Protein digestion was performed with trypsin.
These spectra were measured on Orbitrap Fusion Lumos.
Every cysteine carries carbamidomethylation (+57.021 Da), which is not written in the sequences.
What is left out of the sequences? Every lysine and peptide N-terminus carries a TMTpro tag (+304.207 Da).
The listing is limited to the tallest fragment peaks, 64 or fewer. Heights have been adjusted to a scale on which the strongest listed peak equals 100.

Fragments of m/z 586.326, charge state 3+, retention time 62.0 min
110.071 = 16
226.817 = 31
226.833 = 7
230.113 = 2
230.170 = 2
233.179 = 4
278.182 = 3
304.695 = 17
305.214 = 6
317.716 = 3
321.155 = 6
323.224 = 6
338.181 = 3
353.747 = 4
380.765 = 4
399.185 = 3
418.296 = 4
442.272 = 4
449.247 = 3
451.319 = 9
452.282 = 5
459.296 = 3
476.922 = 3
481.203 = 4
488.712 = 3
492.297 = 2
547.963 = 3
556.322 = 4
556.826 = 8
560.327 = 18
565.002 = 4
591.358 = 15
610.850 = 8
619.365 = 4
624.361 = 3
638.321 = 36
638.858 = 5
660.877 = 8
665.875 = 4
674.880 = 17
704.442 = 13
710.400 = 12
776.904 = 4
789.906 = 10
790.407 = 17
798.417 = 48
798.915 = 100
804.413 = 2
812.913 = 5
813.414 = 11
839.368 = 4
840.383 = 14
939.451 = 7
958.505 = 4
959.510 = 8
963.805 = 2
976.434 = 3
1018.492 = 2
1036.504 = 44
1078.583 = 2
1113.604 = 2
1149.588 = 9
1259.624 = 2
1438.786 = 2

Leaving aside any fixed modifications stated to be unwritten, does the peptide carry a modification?
No, nothing to report.

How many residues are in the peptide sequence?
It has 12 residues.

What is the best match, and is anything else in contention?
FRIPVSDTQAYR
Assignment confidence: 99%

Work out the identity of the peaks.
b2++ 304.695; tag ion 305.214; y2-NH3 321.155; y2 338.181; int. PVSD 399.185; b1 452.282; b5++ 459.296; b7++ 560.327; b2-NH3 591.358; b8++ 610.850; y5 638.321; b9-H2O++ 665.875; b9++ 674.880; b3-NH3 704.442; b10++ 710.400; y7 840.383; y8 939.451; y9-H2O 1018.492; y9 1036.504; y10 1149.588

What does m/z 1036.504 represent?
For m/z 1036.504, the assignment is y9: the last 9 residues (PVSDTQAYR), charge 1+.

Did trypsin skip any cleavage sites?
1, namely after R2.